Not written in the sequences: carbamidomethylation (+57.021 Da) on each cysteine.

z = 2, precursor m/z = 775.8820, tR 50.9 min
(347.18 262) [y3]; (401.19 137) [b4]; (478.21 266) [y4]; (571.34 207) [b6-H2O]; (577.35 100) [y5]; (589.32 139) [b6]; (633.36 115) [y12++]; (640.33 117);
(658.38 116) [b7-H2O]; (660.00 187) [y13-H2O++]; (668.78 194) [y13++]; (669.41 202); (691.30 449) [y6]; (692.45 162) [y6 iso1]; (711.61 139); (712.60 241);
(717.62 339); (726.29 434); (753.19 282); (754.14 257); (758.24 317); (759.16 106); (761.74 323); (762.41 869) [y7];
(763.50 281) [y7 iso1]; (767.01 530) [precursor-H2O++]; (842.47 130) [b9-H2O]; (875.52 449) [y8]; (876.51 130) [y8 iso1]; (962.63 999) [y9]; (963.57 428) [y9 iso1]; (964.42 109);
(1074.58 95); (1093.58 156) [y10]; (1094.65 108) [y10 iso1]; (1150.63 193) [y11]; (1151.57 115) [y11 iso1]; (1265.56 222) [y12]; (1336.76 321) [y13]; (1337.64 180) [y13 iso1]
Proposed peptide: TLADGMSLANVMAEK (prob. 99%)
Mods: none; Molecular formula: C64H111N17O23S2; Precursor mass error: +0.9 ppm; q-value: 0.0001; Taxon: Trypanosoma brucei

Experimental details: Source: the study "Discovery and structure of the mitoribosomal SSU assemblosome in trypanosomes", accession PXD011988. Material from Trypanosoma brucei brucei TREU927 was analysed. Conditions of this sample: strain: TREU927; material: affinity-purified mitoribosomal small subunit assembly intermediate. Cleavage enzyme: trypsin. Instrument = LTQ Orbitrap Elite. Fragment masses are of low resolution, good to about 0.5 m/z.